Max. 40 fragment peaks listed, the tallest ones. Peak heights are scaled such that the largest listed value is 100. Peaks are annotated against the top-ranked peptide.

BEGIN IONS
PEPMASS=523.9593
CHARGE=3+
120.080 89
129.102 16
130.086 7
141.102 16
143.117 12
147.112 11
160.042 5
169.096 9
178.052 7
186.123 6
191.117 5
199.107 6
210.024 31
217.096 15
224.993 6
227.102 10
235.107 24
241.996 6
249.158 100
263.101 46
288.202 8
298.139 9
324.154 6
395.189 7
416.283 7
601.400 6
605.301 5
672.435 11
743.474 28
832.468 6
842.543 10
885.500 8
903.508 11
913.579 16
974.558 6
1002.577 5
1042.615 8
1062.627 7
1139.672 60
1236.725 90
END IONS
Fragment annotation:
120.080  immonium F
129.102  y1-H2O
130.086  y1-NH3
141.102  internal AP-CO
147.112  y1
169.096  internal AP
199.107  internal PE-CO
227.102  internal PE
235.107  a2
263.101  b2
298.139  internal PEA
324.154  internal PPE
395.189  internal APPE
416.283  y4
601.400  y5
672.435  y6
743.474  y7
842.543  y8
913.579  y9
1042.615  y10
1139.672  y11
1236.725  y12
Possible sequences: {"FDAPPEAVAAK(cam)LGVK": "90%"}
Mods: carbamidomethylation on K11
Theoretical neutral mass: 1568.8562 Da
Organism: Homo sapiens
Observed mass: 1568.856 Da

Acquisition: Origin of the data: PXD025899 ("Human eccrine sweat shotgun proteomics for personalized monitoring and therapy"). Source species: Homo sapiens. Experimental condition: material: eccrine sweat; clinical group: healthy. The proteins were cleaved with trypsin. The peptides were measured on Q Exactive Plus. Charge deconvolution was applied to those fragments whose charge was readable.